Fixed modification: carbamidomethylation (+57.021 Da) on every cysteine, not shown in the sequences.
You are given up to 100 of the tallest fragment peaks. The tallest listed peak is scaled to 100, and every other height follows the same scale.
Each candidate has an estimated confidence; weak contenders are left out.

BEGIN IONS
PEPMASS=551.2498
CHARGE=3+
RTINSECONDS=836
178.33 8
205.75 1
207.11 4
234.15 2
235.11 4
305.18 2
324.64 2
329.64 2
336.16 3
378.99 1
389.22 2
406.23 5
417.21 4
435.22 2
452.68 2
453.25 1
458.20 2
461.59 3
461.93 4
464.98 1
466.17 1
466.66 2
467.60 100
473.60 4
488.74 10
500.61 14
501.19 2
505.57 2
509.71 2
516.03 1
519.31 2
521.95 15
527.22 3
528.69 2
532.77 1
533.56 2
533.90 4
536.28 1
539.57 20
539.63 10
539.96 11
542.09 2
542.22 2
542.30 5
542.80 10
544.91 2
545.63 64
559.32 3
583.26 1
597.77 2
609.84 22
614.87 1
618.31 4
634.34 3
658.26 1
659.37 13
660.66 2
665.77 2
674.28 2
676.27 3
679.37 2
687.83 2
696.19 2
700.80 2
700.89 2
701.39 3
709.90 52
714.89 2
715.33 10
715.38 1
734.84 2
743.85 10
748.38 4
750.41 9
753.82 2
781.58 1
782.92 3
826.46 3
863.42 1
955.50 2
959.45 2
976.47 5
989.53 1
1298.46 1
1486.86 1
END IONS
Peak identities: 234.15 = y2 +SK, 305.18 = y3 +A, 406.23 = y4 +T, 519.31 = y5 +L, 634.34 = y6 +D, 748.38 = y7 +N, 976.47 = y9 +NN, 488.74 = y9^2, 597.77 = y11^2 +SM, 458.20 = b4, 676.27 = b6 +SM, 959.45 = y9-17, 527.22 = b5-18, 658.26 = b6-18
Rank 1: QSNQSMNNNDLTASK (90%)
Modifications: none
Elemental formula: C63H106N22O28S
Theoretical neutral mass: 1650.7268 Da
Precursor error: +0.5 ppm
Explained intensity: 8%
Observed mass: 1650.728 Da
Order not shown by the fragments: Q1-Q4, S5-M6, S14-K15

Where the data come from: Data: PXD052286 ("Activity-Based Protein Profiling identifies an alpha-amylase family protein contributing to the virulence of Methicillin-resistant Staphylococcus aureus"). Sample from Staphylococcus aureus. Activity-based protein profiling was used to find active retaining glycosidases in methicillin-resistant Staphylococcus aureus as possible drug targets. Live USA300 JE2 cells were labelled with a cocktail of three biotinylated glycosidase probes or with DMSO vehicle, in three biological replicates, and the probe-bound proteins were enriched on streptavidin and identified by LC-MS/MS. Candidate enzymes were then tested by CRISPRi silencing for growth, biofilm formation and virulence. Recorded for this sample: strain: USA300 JE2; material: cells; medium: tryptic soy agar with 100 mM MgCl2; time: 24 h growth; extract: streptavidin enrichment of probe-labelled proteins. Digestion was done with trypsin. Acquisition details: instrument LTQ Orbitrap, fragmentation CID.